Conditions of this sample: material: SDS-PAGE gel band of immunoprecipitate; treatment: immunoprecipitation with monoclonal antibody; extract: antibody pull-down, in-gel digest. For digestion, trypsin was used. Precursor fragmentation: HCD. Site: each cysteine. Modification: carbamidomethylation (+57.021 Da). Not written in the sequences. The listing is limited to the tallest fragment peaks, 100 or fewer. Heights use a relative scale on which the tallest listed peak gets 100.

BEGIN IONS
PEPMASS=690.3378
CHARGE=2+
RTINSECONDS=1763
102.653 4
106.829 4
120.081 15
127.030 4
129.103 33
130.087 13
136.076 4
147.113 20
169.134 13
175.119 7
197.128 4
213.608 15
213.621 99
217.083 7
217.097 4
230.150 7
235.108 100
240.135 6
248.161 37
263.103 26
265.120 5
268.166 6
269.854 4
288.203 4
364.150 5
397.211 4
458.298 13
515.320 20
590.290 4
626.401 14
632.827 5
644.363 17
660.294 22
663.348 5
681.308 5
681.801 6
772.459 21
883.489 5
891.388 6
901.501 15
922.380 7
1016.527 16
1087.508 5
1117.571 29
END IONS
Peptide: DFTDEKEGPITK (confidence 0.99)
Modified residues: none | Elemental formula: C60H94N14O23 | Backbone bonds with an ion: 10 of 11 | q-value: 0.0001 | Protein: AT-rich interactive domain-containing protein 2 (ARID2, Q68CP9) | Protein's organism: Homo sapiens | Observed mass: 1378.661 Da | Order not shown by the fragments: P9-I10
Peak identities: a2 = 235.108, y2 = 248.161, y1-H2O = 129.103, y10 = 1117.571, b2 = 263.103, y7 = 772.459, y1 = 147.113, y5 = 515.320, y6 = 644.363, y9 = 1016.527, imm(F) = 120.081, y8 = 901.501, y4 = 458.298, y1-NH3 = 130.087, y2-H2O = 230.150, b8 = 922.380, internal TD = 217.083, internal GPI = 268.166, y11(2+) = 632.827, y8-H2O = 883.489, b3 = 364.150, internal EGPI = 397.211